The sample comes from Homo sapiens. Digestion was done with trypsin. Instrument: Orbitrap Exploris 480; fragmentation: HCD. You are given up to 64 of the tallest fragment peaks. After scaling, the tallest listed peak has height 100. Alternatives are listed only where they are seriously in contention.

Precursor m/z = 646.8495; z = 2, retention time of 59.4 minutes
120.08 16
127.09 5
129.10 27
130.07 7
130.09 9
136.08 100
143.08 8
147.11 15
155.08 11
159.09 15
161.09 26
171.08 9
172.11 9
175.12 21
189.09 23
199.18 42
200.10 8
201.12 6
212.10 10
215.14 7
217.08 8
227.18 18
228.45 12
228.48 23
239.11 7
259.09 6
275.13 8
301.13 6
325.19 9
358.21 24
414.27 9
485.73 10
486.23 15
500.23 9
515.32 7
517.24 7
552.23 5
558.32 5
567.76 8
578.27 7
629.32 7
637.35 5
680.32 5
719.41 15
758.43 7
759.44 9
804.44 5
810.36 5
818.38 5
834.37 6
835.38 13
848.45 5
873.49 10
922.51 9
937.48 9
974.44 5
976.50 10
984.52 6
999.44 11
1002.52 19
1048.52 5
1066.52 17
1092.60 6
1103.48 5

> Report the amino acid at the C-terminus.
K = lysine.

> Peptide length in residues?
It has 12 residues.

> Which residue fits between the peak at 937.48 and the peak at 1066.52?
The gap amounts to 129.04; the matching residue is glutamate (E) at residue mass 129.04.

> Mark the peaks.
147.11 (y1), 414.27 (y4), 515.32 (y5), 719.41 (y7), 937.48 (y9), 1066.52 (y10), 227.18 (b2), 129.10 (y1-H2O), 130.09 (y1-NH3), 873.49 (y9-CH4SO), 1002.52 (y10-CH4SO), 1048.52 (y10-H2O), 199.18 (a2), 120.08 (immonium F)

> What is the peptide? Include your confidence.
IIEAM[Oxidation]GFTGPLK (confidence 0.99)

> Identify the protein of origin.
Ubiquinol-cytochrome c reductase complex assembly factor 1 (UQCC1, Q9NVA1), residues 96 to 107.

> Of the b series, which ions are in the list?
b2.

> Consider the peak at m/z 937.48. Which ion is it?
The ion y9 accounts for m/z 937.48: the last 9 residues (AMGFTGPLK), charge 1+.